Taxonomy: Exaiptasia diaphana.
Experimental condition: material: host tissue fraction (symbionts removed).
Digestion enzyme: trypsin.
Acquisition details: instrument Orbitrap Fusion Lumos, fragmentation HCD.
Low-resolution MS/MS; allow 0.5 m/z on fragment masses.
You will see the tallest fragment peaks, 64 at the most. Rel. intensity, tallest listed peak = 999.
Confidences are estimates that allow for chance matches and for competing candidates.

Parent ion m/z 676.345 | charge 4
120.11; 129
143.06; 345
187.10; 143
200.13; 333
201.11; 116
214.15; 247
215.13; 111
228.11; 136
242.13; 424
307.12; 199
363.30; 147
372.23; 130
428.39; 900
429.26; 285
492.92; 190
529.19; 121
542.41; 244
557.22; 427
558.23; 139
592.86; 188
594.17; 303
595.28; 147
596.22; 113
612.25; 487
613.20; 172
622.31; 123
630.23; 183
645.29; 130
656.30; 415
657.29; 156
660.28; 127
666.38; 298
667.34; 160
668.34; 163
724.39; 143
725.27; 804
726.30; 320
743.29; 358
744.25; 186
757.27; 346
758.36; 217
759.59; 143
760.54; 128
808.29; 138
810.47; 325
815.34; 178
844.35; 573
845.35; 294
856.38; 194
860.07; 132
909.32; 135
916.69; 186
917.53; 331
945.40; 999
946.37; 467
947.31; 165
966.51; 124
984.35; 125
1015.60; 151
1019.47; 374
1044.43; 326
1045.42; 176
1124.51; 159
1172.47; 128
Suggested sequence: DVAGSPFPVNVTAQEAVSEVGRPYGR
Match probability: 0.90
Mods: none | Monoisotopic mass: 2701.3460 Da | Intensity explained: 14% | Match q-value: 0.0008 | Protein match: Calponin-homology (CH) domain-containing protein (A0A913WYH0) | Position in protein: 2275-2300 | Neutral mass: 2701.351 Da | Residues whose order the peaks leave open: D1-N10, T12-A13, Q14-E15, A16-R26
Ions assigned:
- imm. F, 120.11
- a2, 187.10
- y2-H2O, 214.15
- b7-H2O, 656.30
- b7-H2O M+1, 657.29
- y13++, 724.39
- b15++, 757.27
- y15++, 810.47
- y16++, 860.07
- y18++ or b10-H2O, 966.51
- b10, 984.35